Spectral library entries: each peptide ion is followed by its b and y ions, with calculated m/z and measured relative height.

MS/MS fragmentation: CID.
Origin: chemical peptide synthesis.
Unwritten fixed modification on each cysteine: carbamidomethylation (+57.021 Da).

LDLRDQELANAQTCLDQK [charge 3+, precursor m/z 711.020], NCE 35
m/z 275.171 intensité 28 y2+, m/z 332.160 intensité 1 y5++, m/z 390.198 intensité 43 y3+
m/z 435.719 intensité 6 b7++, m/z 446.713 intensité 3 y7++, m/z 482.232 intensité 26 y8++
m/z 492.261 intensité 20 b8++, m/z 498.303 intensité 4 b4+, m/z 503.282 intensité 23 y4+
m/z 527.780 intensité 42 b9++, m/z 539.253 intensité 32 y9++, m/z 574.772 intensité 7 y10++
m/z 584.801 intensité 36 b10++, m/z 613.330 intensité 17 b5+, m/z 620.320 intensité 100 b11++
m/z 631.314 intensité 4 y11++, m/z 663.313 intensité 57 y5+, m/z 684.349 intensité 91 b12++
m/z 695.835 intensité 12 y12++, m/z 734.873 intensité 33 b13++, m/z 741.389 intensité 10 b6+
m/z 764.361 intensité 100 y6+, m/z 814.888 intensité 22 b14++, m/z 870.432 intensité 14 b7+
m/z 871.431 intensité 65 b15++, m/z 892.419 intensité 65 y7+, m/z 928.944 intensité 42 b16++
m/z 951.971 intensité 6 y16++, m/z 963.456 intensité 29 y8+, m/z 983.516 intensité 26 b8+
m/z 992.973 intensité 59 b17++, m/z 1054.553 intensité 45 b9+, m/z 1077.499 intensité 51 y9+
m/z 1148.536 intensité 9 y10+, m/z 1168.596 intensité 14 b10+, m/z 1239.633 intensité 12 b11+
m/z 1367.691 intensité 3 b12+

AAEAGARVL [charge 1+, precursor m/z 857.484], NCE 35
m/z 272.124 intensité 1 b3+, m/z 343.161 intensité 2 b4+, m/z 400.183 intensité 3 b5+
m/z 458.309 intensité 1 y4+, m/z 471.220 intensité 4 b6+, m/z 515.330 intensité 3 y5+
m/z 586.367 intensité 100 y6+, m/z 627.321 intensité 51 b7+, m/z 715.410 intensité 3 y7+
m/z 726.389 intensité 16 b8+, m/z 786.447 intensité 2 y8+

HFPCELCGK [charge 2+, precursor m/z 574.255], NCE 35
m/z 285.135 intensité 47 b2+, m/z 364.165 intensité 2 y3+, m/z 432.191 intensité 3 y7++
m/z 477.249 intensité 2 y4+, m/z 505.725 intensité 12 y8++, m/z 542.218 intensité 3 b4+
m/z 671.261 intensité 2 b5+, m/z 766.322 intensité 1 y6+, m/z 784.345 intensité 1 b6+
m/z 863.375 intensité 100 y7+, m/z 944.375 intensité 2 b7+, m/z 1010.443 intensité 8 y8+

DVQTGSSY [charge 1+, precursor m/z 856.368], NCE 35
m/z 269.113 intensité 5 y2+, m/z 343.161 intensité 12 b3+, m/z 356.145 intensité 2 y3+
m/z 444.209 intensité 44 b4+, m/z 501.230 intensité 33 b5+, m/z 514.214 intensité 89 y5+
m/z 588.262 intensité 100 b6+, m/z 642.273 intensité 94 y6+, m/z 675.294 intensité 82 b7+

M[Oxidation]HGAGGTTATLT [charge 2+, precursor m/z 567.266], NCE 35
m/z 233.150 intensité 15 y2+, m/z 334.197 intensité 4 y3+, m/z 400.671 intensité 4 b9++
m/z 451.195 intensité 38 b10++, m/z 493.749 intensité 31 y11++, m/z 506.282 intensité 4 y5+
m/z 507.737 intensité 100 b11++, m/z 527.203 intensité 4 b6+, m/z 628.251 intensité 4 b7+
m/z 729.298 intensité 8 b8+, m/z 800.336 intensité 31 b9+, m/z 901.383 intensité 46 b10+
m/z 1014.467 intensité 8 b11+

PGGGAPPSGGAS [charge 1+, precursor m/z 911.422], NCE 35
m/z 437.214 intensité 2 b6+, m/z 475.215 intensité 6 y6+, m/z 572.267 intensité 100 y7+
m/z 621.299 intensité 4 b8+, m/z 643.305 intensité 2 y8+, m/z 678.321 intensité 4 b9+
m/z 735.342 intensité 4 b10+, m/z 757.348 intensité 4 y10+, m/z 806.379 intensité 19 b11+
m/z 814.369 intensité 2 y11+